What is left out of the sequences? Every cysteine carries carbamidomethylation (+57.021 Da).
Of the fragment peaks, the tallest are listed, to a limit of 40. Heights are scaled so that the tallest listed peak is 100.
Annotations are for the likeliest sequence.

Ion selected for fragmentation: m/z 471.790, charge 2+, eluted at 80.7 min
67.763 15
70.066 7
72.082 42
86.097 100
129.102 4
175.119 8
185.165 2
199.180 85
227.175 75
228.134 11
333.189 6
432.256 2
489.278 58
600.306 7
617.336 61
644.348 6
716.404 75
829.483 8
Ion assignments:
- 86.097: imm(L/I)
- 199.180: a2
- 227.175: b2
- 716.404: y7
- 617.336: y6
- 489.278: y5
- 72.082: imm(V)
- 228.134: internal-VQ
- 829.483: y8
- 175.119: y1
- 600.306: y6-NH3
- 333.189: y3
- 432.256: y4
Likeliest peptide: LLVQGVGTR (near certain, 99%)
Backbone bonds with an ion: 7 of 8
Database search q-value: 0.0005
Precursor neutral mass: 941.565 Da

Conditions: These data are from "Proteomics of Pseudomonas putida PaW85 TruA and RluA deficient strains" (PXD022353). The sample is from Pseudomonas putida KT2440. Sample details: strain: PaW85 (KT2440 isogenic); material: whole cells; genotype: wild type; medium: M9 glucose + casamino acids; time: mid-log phase. Proteolysis: trypsin. The spectra were recorded on LTQ Orbitrap XL.